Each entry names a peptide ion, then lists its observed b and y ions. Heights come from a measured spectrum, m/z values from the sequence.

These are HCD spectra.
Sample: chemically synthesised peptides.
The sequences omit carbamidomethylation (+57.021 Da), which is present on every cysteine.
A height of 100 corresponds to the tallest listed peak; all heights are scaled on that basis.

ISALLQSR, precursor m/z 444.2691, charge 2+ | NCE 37
175.119 18 y1
201.123 14 b2
252.150 1 y4++
262.151 10 y2
272.160 24 b3
308.692 1 y5++
385.245 6 b4
390.210 24 y3
503.294 53 y4
616.378 33 y5
687.415 65 y6
774.447 100 y7

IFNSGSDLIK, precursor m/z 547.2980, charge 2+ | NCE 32
147.113 8 y1
260.197 6 y2
261.160 27 b2
373.281 7 y3
375.203 4 b3
417.222 1 y8++
462.235 1 b4
488.308 3 y4
490.756 1 y9++
575.340 4 y5
632.361 17 y6
719.393 35 y7
721.315 1 b7
833.436 100 y8
980.505 35 y9

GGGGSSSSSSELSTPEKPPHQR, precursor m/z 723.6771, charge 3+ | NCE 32
115.050 8 b2
175.119 15 y1
229.093 19 b4
316.125 22 b5
494.770 18 y8++
545.294 20 y9++
634.342 76 y5
645.352 23 y11++
753.389 36 y13++
762.437 17 y6
796.905 26 y14++
840.421 73 y15++
883.937 100 y16++
927.453 52 y17++
970.969 36 y18++
988.532 53 y8

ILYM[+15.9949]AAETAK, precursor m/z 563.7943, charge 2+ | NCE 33
147.113 10 y1
218.150 7 y2
227.175 73 b2
319.198 19 y3
369.179 7 y7++
390.239 10 b3
448.240 13 y4
450.710 62 y8++
507.252 13 y9++
519.277 23 y5
537.274 3 b4
590.314 79 y6
608.311 1 b5
679.348 1 b6
737.350 58 y7
808.391 1 b7
900.413 100 y8
1013.497 20 y9

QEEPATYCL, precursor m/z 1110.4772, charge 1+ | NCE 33
258.108 36 b2
292.133 100 y2
387.151 55 b3
455.196 18 y3
555.241 6 b5
556.244 7 y4
627.281 6 y5
656.289 7 b6
724.333 86 y6
819.352 10 b7
979.383 6 b8

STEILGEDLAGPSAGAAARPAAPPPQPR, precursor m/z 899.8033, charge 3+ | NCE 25
175.119 3 y1
189.087 3 b2
318.130 28 b3
431.214 29 b4
544.298 9 b5
601.319 3 b6
614.849 3 y12++
678.878 5 y14++
691.389 3 y6
730.362 3 b7
806.439 29 y17++
834.950 100 y18++
845.389 7 b8
870.469 72 y19++
927.011 26 y20++
930.516 5 y9
958.473 7 b9
984.524 37 y21++
1029.510 3 b10
1049.045 21 y22++
1077.556 95 y23++
1134.098 43 y24++
1190.640 7 y25++
1255.161 3 y26++

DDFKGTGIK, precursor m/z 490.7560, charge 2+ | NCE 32
147.113 99 y1
231.061 17 b2
260.197 12 y2
317.218 9 y3
375.729 94 y7++
378.130 8 b3
433.243 43 y8++
475.287 100 y5
603.382 51 y6
721.315 18 b7
750.451 32 y7

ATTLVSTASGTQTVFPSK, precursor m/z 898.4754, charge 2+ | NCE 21
234.145 4 y2
274.140 7 b3
331.198 100 y3
387.224 37 b4
478.266 65 y4
486.292 37 b5
573.324 27 b6
674.372 12 b7
678.382 7 y6
705.367 9 y14++
745.409 14 b8
761.909 5 y15++
806.441 5 y7
812.433 6 y16++
832.441 12 b9
889.463 17 b10
907.488 5 y8
964.510 35 y9
1051.542 55 y10
1122.579 38 y11
1223.627 57 y12
1310.659 91 y13
1318.685 16 b14
1409.727 21 y14
1465.753 17 b15